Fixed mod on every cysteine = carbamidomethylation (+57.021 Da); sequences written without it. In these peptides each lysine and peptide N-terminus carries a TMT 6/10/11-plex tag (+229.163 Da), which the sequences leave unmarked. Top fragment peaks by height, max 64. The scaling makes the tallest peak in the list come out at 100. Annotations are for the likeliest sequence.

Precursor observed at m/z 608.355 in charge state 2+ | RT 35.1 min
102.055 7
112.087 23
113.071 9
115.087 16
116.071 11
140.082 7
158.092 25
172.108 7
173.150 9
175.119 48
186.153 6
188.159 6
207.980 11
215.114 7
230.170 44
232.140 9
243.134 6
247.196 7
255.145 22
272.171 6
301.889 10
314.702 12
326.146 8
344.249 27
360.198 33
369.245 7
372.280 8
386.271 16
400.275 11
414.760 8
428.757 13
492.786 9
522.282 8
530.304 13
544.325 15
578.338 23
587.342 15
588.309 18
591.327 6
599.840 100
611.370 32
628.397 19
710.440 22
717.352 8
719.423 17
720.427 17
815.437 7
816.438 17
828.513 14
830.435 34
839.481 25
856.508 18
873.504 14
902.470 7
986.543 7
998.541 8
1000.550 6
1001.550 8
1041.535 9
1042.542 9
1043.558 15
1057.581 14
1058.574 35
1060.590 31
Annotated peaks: 175.119 -> y1 +R | 232.140 -> y2 +G | 360.198 -> y3 +Q | 588.309 -> y5 +VE | 717.352 -> y6 +E | 830.435 -> y7 +L | 386.271 -> b1 +R | 628.397 -> b3 +LE | 856.508 -> b5 +VE | 428.757 -> b5^2 | 492.786 -> b6^2 +Q | 158.092 -> y1-NH3 | 215.114 -> y2-NH3 | 611.370 -> b3-NH3 | 710.440 -> b4-NH3 | 839.481 -> b5-NH3 | 828.513 -> a5 | 599.840 -> parent-NH3^2 | 243.134 -> internal-LE | 102.055 -> imm. E | 112.087 -> imm. R-NH3 | 230.170 -> whole tag
Suggested sequence: RLEVEQGR, probability 99%
Formula: C48[13C]4H91N16[15N]O16; Bonds covered: 6 of 7; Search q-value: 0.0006; Precursor neutral mass: 1214.695 Da

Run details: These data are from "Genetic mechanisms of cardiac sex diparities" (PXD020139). The sample was taken from Mus musculus. Experimental condition: material: heart; mixed conditions: sexes and strains or genotypes in one TMT set; fraction: 3. The protease here was trypsin. MS/MS on Q Exactive HF, fragmentation by HCD.